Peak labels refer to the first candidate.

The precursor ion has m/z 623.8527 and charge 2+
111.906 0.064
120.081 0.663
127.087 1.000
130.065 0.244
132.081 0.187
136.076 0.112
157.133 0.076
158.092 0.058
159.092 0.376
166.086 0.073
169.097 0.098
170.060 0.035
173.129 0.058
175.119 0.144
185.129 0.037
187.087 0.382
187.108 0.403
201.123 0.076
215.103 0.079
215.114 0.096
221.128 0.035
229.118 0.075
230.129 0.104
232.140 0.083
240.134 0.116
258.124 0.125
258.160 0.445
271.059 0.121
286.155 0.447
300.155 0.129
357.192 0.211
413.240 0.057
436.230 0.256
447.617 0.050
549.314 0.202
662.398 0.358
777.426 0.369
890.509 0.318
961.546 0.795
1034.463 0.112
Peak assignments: immonium F 120.081 | int AI-CO 157.133 | y1-NH3 158.092 | immonium W 159.092 | y1 175.119 | int AI 185.129 | int ID-CO 201.123 | y2-NH3 215.114 | int ID 229.118 | int WA-CO 230.129 | y2 232.140 | int WA 258.124 | a2 258.160 | b2 286.155 | int AID 300.155 | b3 357.192 | int AIDL 413.240 | y4 436.230 | y5 549.314 | y6 662.398 | y7 777.426 | y8 890.509 | y9 961.546
Sequence: VWAIDLLGFGR, almost certain
Modified residues: none; Chemical formula: C60H91N15O14; Error: +3.1 ppm; Explained intensity: 63%; Bond coverage: 8 of 10; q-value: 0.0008; Cleavage: one end was not made by the enzyme

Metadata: Species: Synechococcus elongatus PCC 7942 = FACHB-805. Experimental condition: strain: PCC 7942; material: isolated thylakoid membranes; genotype: wild type; medium: BG11; treatment: growth light (40 µmol photons m-2 s-1); time: 14 days. Protease: trypsin. The mass spectrometer was Q Exactive.